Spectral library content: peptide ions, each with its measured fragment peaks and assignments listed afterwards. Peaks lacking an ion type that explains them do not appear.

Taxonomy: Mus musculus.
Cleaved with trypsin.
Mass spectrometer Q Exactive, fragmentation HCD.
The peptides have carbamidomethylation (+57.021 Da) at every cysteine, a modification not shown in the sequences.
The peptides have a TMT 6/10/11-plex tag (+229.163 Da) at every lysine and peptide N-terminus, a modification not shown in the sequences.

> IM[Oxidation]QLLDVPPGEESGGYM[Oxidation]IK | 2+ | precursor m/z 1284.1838
136.0756|252 imm Y
230.1704|9814 intact tag
284.1241|341 internal PGE
315.2595|3811 a1
343.2547|3914 b1
376.2759|3850 y1
381.1759|266 internal PPGE
426.2919|1989 b2-CH4SO
489.3594|1389 y2
490.2900|1295 b2
510.2176|291 internal PPGEE
554.3505|3542 b3-CH4SO
572.3973|1279 y3-CH4SO
590.3528|290 a3
618.3473|827 b3
636.3940|277 y3
667.4317|2725 b4-CH4SO
703.4374|657 a4
731.4323|1119 b4
780.5157|1405 b5-CH4SO
792.4788|374 y5-CH4SO
849.5081|609 y6-CH4SO
895.5456|10000 b6-CH4SO
936.5325|411 y7-CH4SO
959.5453|3713 b6
994.6149|2571 b7-CH4SO
1058.6067|922 b7
1251.6493|318 y10-CH4SO
1348.6971|259 y11-CH4SO
1445.7450|2180 y12-CH4SO
1446.7507|2466 y12-CH4SO M+1
1544.8058|619 y13-CH4SO
Confidence in the match: confident

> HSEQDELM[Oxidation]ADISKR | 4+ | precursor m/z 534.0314
101.0714|1401 imm Q
102.0554|2751 imm E
110.0716|536 imm H
175.1190|2150 y1
184.1183|2075 b1^2
199.0713|1028 internal SE-H2O
217.0821|1183 internal SE
218.6290|2023 b2-H2O^2
227.0667|624 internal DE-H2O
227.6342|1516 b2^2
230.1702|6587 intact tag
245.0770|1236 internal DE
283.1498|1366 b3-H2O^2
292.1552|1556 b3^2
310.2077|523 y3^2
339.2341|1969 a1
347.1800|539 b4-H2O^2
356.1844|1137 b4^2
366.7499|10000 y4^2
367.2288|6411 b1
405.1841|1155 b5-NH3^2
413.6983|2522 b5^2
424.2646|817 y5^2
426.2667|524 a2
436.2506|1343 b2-H2O
454.2611|2358 b2
459.7821|2766 y6^2
478.2205|513 b6^2
555.3087|862 a3
565.2911|532 b3-H2O
583.3035|3201 b3
602.3814|709 y3-NH3
826.3881|909 b5
Confidence in the match: confident

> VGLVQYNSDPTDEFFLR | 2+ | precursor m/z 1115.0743
101.0714|286 imm Q
112.0872|346 imm R-NH3
120.0810|1987 imm F
136.0757|745 imm Y
158.0925|541 y1-NH3
171.1127|392 internal GL
175.1190|3030 y1
217.0817|314 internal TD
228.1339|362 internal VQ
230.1702|10000 intact tag
245.0766|334 internal DE
270.1811|319 internal GLV
271.1761|783 y2-NH3
277.1183|486 internal EF
288.2024|558 y2
296.1241|516 internal DPT-H2O
301.2437|3105 a1
314.1342|1017 internal DPT
329.2384|3096 b1
358.2649|368 a2
386.2599|4514 b2
392.1450|306 internal DEF
418.2453|322 y3-NH3
424.1868|255 internal EFF
435.2722|257 y3
443.1774|925 internal PTDE
471.3492|3206 a3
499.3441|5693 b3
570.4179|831 a4
582.3398|1514 y4
590.2440|292 internal PTDEF
598.4125|3184 b4
693.3688|312 y5-H2O
698.4767|319 a5
711.3823|2769 y5
726.4714|2065 b5
826.4046|255 y6
861.5378|221 a6
889.5349|665 b6
1003.5730|356 b7
1006.4946|440 y8-H2O
1007.4900|518 y8-NH3
1024.5096|5430 y8
1205.6398|1470 b9
Confidence in the match: confident